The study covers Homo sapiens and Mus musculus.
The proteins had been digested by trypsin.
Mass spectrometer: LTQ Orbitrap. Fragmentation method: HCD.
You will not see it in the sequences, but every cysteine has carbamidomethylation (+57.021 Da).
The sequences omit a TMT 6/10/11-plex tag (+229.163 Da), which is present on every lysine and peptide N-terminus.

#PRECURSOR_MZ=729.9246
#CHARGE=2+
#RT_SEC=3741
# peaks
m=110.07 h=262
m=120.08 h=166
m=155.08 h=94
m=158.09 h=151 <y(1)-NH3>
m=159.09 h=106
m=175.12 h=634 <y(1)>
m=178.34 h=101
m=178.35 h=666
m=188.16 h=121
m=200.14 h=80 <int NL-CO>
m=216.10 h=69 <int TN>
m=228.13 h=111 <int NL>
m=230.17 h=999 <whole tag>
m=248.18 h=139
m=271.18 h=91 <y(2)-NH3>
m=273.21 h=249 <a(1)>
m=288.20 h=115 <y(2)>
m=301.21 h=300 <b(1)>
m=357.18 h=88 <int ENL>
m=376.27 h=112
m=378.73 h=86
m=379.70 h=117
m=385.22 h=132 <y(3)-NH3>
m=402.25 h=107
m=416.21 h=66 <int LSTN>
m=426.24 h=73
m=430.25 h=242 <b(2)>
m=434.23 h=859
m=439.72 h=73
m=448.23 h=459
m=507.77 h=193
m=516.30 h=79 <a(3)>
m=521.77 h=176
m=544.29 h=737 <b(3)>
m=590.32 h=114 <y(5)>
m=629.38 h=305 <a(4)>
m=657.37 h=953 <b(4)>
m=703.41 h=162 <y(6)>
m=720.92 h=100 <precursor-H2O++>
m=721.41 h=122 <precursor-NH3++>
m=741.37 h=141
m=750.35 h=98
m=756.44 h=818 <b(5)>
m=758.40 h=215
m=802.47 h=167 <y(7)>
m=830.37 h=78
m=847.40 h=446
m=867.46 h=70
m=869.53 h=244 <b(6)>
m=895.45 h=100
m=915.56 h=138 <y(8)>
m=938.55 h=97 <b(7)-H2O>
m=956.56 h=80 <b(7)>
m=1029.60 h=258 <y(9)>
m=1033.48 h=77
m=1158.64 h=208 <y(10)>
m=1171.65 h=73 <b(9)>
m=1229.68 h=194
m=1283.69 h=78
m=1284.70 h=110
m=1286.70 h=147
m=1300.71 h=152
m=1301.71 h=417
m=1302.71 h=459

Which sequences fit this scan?
AENLVLSTNLR
Probability correct: 0.99
Next best: none in contention
Probable second peptide in the scan: RDEAGHFLWPGFGENAR (3+, m/z 730.03): y(7) at 750.35 | b(5) at 758.40 | y(8) at 847.40 | b(6) at 895.45 | y(9) at 1033.48